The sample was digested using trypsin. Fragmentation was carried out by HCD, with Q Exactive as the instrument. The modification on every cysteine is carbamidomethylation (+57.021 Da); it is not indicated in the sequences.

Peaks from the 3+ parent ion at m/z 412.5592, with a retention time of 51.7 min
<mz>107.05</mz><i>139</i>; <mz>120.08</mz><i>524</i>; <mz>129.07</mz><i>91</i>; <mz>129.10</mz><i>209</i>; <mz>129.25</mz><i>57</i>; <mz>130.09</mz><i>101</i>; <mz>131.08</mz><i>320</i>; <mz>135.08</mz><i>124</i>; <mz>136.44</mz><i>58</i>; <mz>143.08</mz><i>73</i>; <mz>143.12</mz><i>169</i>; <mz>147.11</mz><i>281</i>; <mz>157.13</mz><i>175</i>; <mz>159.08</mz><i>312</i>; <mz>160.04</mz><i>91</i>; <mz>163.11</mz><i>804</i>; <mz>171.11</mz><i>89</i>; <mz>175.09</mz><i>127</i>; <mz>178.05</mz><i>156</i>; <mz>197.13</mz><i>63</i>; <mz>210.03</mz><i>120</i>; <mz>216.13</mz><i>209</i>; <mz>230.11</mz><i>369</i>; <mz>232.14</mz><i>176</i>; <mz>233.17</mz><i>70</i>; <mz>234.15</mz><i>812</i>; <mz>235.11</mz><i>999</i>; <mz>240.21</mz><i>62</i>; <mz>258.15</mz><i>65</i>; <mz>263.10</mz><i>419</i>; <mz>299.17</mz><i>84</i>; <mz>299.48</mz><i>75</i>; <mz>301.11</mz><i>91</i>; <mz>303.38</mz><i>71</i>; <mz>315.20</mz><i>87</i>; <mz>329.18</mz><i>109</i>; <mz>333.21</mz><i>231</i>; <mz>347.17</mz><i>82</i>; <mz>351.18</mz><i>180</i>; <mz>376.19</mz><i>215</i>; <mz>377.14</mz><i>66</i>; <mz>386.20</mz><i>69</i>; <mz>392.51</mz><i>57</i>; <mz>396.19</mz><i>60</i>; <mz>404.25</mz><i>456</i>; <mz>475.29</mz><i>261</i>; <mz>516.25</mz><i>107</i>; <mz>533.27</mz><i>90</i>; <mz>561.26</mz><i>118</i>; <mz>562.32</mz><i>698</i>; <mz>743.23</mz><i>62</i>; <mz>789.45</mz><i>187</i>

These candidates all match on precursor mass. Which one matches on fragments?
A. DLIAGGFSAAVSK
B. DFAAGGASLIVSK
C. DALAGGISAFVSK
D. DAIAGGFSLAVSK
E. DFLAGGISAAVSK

Choose E, DFLAGGISAAVSK. The number of matched b and y ions is 6 for A, 4 for B, 3 for C, 4 for D and 10 for E.

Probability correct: 0.99
Peak identities: 147.11 y(1)+; 234.15 y(2)+; 333.21 y(3)+; 404.25 y(4)+; 475.29 y(5)+; 562.32 y(6)+; 789.45 y(9)+; 263.10 b(2)+; 376.19 b(3)+; 561.26 b(6)+; 129.10 y(1)-H2O+; 130.09 y(1)-NH3+; 216.13 y(2)-H2O+; 315.20 y(3)-H2O+; 235.11 a(2)+; 533.27 a(6)+; 129.07 internal-AG; 131.08 internal-SA-CO; 143.08 internal-AA; 143.12 internal-GI-CO; 159.08 internal-SA; 171.11 internal-GI; 230.11 internal-SAA; 258.15 internal-GIS; 299.17 internal-LAGG; 329.18 internal-GISA; 120.08 Imm-F